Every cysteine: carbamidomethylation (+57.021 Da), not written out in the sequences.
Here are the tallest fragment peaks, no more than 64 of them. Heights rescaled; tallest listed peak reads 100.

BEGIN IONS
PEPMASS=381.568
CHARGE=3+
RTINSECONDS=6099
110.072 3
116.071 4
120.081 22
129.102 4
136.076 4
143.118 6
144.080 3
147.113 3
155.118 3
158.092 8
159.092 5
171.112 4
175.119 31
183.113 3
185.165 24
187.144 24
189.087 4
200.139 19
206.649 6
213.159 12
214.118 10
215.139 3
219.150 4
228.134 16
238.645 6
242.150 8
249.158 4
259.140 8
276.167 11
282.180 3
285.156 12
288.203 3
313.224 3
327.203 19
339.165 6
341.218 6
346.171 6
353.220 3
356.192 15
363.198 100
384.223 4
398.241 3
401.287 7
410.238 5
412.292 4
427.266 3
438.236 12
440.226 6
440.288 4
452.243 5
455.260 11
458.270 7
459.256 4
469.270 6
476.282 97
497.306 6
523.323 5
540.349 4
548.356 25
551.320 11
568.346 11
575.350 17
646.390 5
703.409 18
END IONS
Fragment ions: [(175.119, "y1"), (276.167, "y2"), (363.198, "y3"), (476.282, "y4"), (238.645, "y4++"), (575.350, "y5"), (646.390, "y6"), (703.409, "y7"), (213.159, "b2"), (327.203, "b3"), (440.288, "b4"), (497.306, "b5"), (568.346, "b6"), (158.092, "y1-NH3"), (259.140, "y2-NH3"), (346.171, "y3-NH3"), (458.270, "y4-H2O"), (459.256, "y4-NH3"), (551.320, "b6-NH3"), (185.165, "a2"), (412.292, "a4"), (540.349, "a6"), (143.118, "int(IG-CO)"), (171.112, "int(IG)"), (189.087, "int(ST)"), (200.139, "int(NI-CO)"), (214.118, "int(VN)"), (228.134, "int(NI)"), (242.150, "int(IGA)"), (285.156, "int(NIG)"), (341.218, "int(IGAV)"), (356.192, "int(NIGA)"), (384.223, "int(VNIG)")]
ID: IVNIGAVLSTR
Probability correct: 99%
Next best: n/a
Modified residues: none; Formula: C50H91N15O15; Theoretical neutral mass: 1141.6819 Da; Share of listed intensity explained: 72%; Backbone bonds with an ion: 9 of 10; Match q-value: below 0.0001; From protein: Glutamate receptor ionotropic, NMDA 1 (Grin1, P35438); Position in protein: 26-36; Neutral mass: 1141.682 Da

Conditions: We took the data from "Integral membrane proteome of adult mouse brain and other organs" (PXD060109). Species of origin: Mus musculus. Sample details: genotype: wild type; material: forebrain; extract: integral membrane fraction (carbonate-extracted); time: adult. Proteolysis: trypsin.